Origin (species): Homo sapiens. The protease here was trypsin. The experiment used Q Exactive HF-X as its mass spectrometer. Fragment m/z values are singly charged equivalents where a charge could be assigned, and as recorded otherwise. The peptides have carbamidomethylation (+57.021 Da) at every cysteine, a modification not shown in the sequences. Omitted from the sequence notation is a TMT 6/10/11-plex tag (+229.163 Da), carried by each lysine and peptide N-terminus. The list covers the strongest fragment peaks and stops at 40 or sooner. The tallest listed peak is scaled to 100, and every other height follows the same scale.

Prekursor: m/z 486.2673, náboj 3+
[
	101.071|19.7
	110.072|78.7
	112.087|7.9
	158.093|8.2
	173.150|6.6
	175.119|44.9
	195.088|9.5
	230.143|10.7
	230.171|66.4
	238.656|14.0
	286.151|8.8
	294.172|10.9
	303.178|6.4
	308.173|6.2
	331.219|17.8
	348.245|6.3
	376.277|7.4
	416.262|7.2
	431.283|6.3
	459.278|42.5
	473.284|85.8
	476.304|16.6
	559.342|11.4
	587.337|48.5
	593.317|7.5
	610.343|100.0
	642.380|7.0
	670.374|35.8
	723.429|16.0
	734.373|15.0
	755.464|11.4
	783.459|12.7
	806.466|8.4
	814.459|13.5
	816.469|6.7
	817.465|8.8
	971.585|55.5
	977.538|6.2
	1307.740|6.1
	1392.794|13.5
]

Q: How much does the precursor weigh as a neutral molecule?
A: 1455.780 Da, where the mass equals 3 times (m/z − 1.00728).

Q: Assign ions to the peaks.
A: 610.343 -> y5, 473.284 -> y4, 110.072 -> imm(H), 230.171 -> cleaved tag, 587.337 -> b3, 175.119 -> y1, 459.278 -> b2, 670.374 -> b4-64, 101.071 -> imm(Q), 331.219 -> b1, 723.429 -> y6, 734.373 -> b4, 783.459 -> b5-64, 559.342 -> a3, 195.088 -> internal HG, 286.151 -> y2-17, 806.466 -> y7-64, 158.093 -> y1-17, 112.087 -> imm(R-17), 593.317 -> y5-17, 416.262 -> y3, 303.178 -> y2, 431.283 -> a2, 308.173 -> internal LHG, 977.538 -> b7-64

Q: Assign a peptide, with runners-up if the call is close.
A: TQQM(ox)LHGLQR
Assignment confidence: 99%